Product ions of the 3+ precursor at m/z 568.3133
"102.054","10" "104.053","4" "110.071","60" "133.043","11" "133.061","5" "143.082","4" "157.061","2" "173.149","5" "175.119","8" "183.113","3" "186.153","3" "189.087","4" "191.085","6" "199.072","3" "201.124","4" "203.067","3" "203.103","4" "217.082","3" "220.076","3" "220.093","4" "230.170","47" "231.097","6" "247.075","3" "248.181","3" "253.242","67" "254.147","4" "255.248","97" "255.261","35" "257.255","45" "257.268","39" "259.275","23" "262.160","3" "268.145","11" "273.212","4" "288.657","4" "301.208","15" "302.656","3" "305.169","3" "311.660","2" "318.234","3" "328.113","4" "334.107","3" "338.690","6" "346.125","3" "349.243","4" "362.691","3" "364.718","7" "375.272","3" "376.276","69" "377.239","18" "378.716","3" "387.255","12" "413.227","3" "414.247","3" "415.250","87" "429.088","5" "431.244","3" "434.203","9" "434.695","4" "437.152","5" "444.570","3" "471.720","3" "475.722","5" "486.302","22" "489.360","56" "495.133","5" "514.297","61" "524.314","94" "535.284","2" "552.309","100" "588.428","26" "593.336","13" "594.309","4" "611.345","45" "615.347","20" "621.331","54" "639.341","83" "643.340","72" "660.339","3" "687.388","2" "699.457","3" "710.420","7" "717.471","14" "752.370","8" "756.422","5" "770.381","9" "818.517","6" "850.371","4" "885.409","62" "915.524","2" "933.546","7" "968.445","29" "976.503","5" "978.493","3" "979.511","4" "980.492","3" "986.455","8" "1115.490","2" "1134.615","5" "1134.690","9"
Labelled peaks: {"imm E": 102.054, "imm M": 104.053, "imm H": 110.071, "internal DT-CO": 189.087, "internal DT-H2O": 199.072, "internal TE-CO": 203.103, "internal DT": 217.082, "tag ion": 230.170, "internal TE": 231.097, "internal MD": 247.075, "b3-NH3++": 268.145, "a1": 273.212, "b1": 301.208, "b4-NH3++": 311.660, "internal DTE-H2O": 328.113, "internal SMD": 334.107, "internal DTE": 346.125, "y1": 376.276, "a2": 387.255, "b2": 415.250, "b6-H2O++": 434.203, "b6-NH3++": 434.695, "y2": 489.360, "a3": 524.314, "b3-NH3": 535.284, "b3": 552.309, "y3": 588.428, "a4": 611.345, "b4-H2O": 621.331, "b4": 639.341, "y4-H2O": 699.457, "y4": 717.471, "b5-H2O": 752.370, "b5": 770.381, "y5": 818.517, "b6": 885.409, "y6": 933.546, "b7-H2O": 968.445, "b7": 986.455, "b8": 1115.490}
Proposed peptide: [TMT6plex]-ANHSMDTEVIK[TMT6plex] (99%)
Molecular formula: C67[13C]8H125N17[15N]2O23S
Calculated mass: 1701.9126 Da
Explained intensity: 58%
Backbone bonds with an ion: 10 of 10
Residues the ladder does not order: none

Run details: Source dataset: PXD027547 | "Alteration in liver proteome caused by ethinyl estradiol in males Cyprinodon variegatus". The sample derives from Cyprinodon variegatus. Cleaved with trypsin. Data were collected on LTQ Orbitrap Elite.